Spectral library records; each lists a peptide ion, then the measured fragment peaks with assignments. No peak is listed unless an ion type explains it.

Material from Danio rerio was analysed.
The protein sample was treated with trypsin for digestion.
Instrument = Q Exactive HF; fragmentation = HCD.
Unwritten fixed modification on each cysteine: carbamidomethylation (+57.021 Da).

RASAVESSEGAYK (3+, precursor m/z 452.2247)
[147.113, 197] y_1
[159.077, 154] int AS
[187.072, 129] int EG
[217.082, 63] int ES
[310.177, 268] y_2
[358.221, 198] a_4
[386.215, 1000] b_4
[438.234, 349] y_4
[457.289, 254] a_5
[485.284, 647] b_5
[567.272, 175] y_5
[614.329, 297] b_6
[636.302, 211] y_6-H2O
[654.315, 315] y_6
[701.348, 76] b_7
[741.341, 401] y_7
[852.383, 135] y_8-H2O
[870.377, 187] y_8
Match probability: 99%

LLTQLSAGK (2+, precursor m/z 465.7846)
[147.114, 555] y_1
[173.093, 156] y_4-NH3²⁺
[199.180, 786] a_2
[227.176, 255] b_2
[257.162, 442] y_3-H2O
[258.145, 940] y_3-NH3
[275.172, 1000] y_3
[362.201, 120] y_4
[457.266, 183] parent-NH3²⁺
[475.289, 172] y_5
[704.395, 951] y_7
[817.469, 174] y_8
Match probability: 99%